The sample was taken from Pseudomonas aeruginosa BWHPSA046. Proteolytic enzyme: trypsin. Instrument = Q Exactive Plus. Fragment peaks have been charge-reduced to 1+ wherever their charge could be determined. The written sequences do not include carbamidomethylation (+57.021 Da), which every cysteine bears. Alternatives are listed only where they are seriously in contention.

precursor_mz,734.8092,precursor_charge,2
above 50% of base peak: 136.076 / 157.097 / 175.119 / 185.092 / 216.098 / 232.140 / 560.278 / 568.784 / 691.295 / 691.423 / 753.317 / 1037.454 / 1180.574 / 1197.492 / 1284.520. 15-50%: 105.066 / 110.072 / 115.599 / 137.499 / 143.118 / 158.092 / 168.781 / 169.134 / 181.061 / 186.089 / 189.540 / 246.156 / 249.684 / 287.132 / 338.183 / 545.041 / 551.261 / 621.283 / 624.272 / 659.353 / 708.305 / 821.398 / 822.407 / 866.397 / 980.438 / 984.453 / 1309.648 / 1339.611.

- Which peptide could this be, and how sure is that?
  {"SPSCGNLENYDGR": "firm"}

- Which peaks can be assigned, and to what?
  136.076 Y immonium
157.097 a2+
158.092 y1-NH3+
175.119 y1+
185.092 b2+
232.140 y2+
624.272 y5+
691.295 y12++
753.317 y6+
866.397 y7+
980.438 y8+
1037.454 y9+
1197.492 y10+
1284.520 y11+

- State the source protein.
  DUF523 domain-containing protein (ALP65_00248, A0A069QC51), residues 109 to 121; number of other genes with the same peptide: 3.

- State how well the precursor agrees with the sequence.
  The error is -0.7 ppm relative to the theoretical m/z of 734.8097.